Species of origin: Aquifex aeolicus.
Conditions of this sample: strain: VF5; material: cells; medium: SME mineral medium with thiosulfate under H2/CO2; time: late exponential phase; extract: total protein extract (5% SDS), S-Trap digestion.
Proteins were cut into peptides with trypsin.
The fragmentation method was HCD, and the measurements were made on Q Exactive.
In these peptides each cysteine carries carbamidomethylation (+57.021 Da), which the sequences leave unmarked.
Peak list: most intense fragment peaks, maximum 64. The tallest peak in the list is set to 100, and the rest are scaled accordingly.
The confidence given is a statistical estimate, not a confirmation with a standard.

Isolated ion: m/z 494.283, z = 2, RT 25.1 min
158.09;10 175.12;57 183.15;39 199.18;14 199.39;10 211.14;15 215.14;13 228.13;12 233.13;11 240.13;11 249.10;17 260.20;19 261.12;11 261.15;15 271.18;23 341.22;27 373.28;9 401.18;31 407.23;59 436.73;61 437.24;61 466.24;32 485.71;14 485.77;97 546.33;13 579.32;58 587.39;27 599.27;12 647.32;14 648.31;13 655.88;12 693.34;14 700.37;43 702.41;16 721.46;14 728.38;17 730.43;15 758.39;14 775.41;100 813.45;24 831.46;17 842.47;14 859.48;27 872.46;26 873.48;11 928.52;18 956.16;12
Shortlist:
1) REDTVVLR - near certain
Modifications: none; Elemental formula: C41H74N14O14; Monoisotopic mass: 986.5509 Da; Share of listed intensity explained: 34%; Backbone bonds with an ion: 5 of 7; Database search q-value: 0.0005; Protein match: Histidinol-phosphate aminotransferase (hisC, O67857); Observed mass: 986.551 Da; Stretches of unproven order: T4-V6
Annotated peaks:
158.09,y1-NH3
175.12,y1
271.18,y2-NH3
401.18,b3
407.23,b7²⁺
485.77,p-NH3²⁺
587.39,y5
700.37,b6
702.41,y6
813.45,b7
831.46,y7